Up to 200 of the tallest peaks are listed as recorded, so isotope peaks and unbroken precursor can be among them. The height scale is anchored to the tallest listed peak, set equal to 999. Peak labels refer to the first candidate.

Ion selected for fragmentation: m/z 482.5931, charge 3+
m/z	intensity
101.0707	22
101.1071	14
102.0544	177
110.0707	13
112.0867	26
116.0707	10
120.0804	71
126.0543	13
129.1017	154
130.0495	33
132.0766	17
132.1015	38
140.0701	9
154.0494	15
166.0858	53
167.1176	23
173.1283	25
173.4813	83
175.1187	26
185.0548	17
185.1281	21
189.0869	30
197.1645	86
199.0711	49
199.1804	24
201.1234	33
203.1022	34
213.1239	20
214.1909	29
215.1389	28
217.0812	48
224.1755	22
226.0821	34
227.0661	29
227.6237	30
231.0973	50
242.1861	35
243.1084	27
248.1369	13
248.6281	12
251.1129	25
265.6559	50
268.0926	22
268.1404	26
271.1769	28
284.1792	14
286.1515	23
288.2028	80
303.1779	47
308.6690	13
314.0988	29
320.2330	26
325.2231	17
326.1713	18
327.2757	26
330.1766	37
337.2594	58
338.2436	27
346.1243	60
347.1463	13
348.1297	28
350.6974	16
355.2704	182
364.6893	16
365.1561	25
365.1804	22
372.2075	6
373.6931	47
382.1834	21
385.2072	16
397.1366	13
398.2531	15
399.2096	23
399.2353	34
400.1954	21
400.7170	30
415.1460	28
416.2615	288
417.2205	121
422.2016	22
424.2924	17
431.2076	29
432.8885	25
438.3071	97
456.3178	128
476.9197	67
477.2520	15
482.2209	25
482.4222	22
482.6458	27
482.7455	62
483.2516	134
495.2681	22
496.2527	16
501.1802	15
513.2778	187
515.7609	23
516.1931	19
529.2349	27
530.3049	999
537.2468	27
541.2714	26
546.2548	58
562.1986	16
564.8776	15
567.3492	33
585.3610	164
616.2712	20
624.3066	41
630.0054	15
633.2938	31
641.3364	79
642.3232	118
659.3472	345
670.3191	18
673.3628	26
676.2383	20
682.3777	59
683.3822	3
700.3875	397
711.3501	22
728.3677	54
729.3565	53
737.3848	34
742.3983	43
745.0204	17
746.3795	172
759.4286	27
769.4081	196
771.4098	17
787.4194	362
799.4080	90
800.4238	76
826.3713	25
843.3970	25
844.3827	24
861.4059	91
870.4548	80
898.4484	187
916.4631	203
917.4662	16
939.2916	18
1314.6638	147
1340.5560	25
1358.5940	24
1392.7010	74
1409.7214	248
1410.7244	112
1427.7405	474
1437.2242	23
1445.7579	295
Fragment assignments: 132.1015 y1 +L, 288.2028 y2 +R, 416.2615 y3 +Q, 530.3049 y4 +N, 265.6559 y4 2+, 659.3472 y5 +E, 330.1766 y5 2+, 746.3795 y6 +S, 373.6931 y6 2+, 861.4059 y7 +D, 431.2076 y7 2+, 546.2548 y9 2+ +TE, 242.1861 b2 +KL, 355.2704 b3 +L, 456.3178 b4 +T, 585.3610 b5 +E, 700.3875 b6 +D, 350.6974 b6 2+, 787.4194 b7 +S, 916.4631 b8 +E, 515.7609 b9 2+ +N, 1314.6638 b11 +QR, 271.1769 y2-NH3, 398.2531 y3-H2O, 399.2353 y3-NH3, 513.2778 y4-NH3, 641.3364 y5-H2O, 642.3232 y5-NH3, 728.3677 y6-H2O, 729.3565 y6-NH3, 364.6893 y6-H2O 2+, 365.1804 y6-NH3 2+, 843.3970 y7-H2O, 844.3827 y7-NH3, 422.2016 y7-H2O 2+, 537.2468 y9-H2O 2+, 224.1755 b2-H2O, 337.2594 b3-H2O, 338.2436 b3-NH3, 438.3071 b4-H2O, 567.3492 b5-H2O, 284.1792 b5-H2O 2+, 682.3777 b6-H2O, 769.4081 b7-H2O, 385.2072 b7-H2O 2+, 898.4484 b8-H2O, 101.1071 a1, 214.1909 a2, 327.2757 a3, 759.4286 a7, 476.9197 parent-NH3 3+, 1445.7579 parent, 189.0869 internal SE-CO, 199.0711 internal SE-H2O, 203.1022 internal TE-CO, 215.1389 internal LT, 217.0812 internal SE, 231.0973 internal TE, 243.1084 internal NQ, 346.1243 internal TED, 399.2096 internal NQR, 101.0707 immonium Q, 102.0544 immonium E, 112.0867 immonium R-NH3, 477.2520 parent-NH3 3+ M+1, 683.3822 b6-H2O M+1, 917.4662 b8 M+1
Leading candidate: KLLTEDSENQRL (prob. 99%)
PTMs: none
Molecular formula: C60H104N18O23
Mass error: +3.7 ppm
Bonds covered: 10 of 11
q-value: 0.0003
Stretches of unproven order: K1-L2

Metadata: Sampled organism(s): Homo sapiens. The sample: run type: fraction series; strain: SK-N-MC expressing HLA-A*02:01; material: cells; health: Ewing sarcoma; treatment: untreated; extract: HLA class I peptides (bb7.2 immunoprecipitation); fraction: 5. Peptides analyzed as is, no protease digest. Instrument of acquisition: Orbitrap Fusion.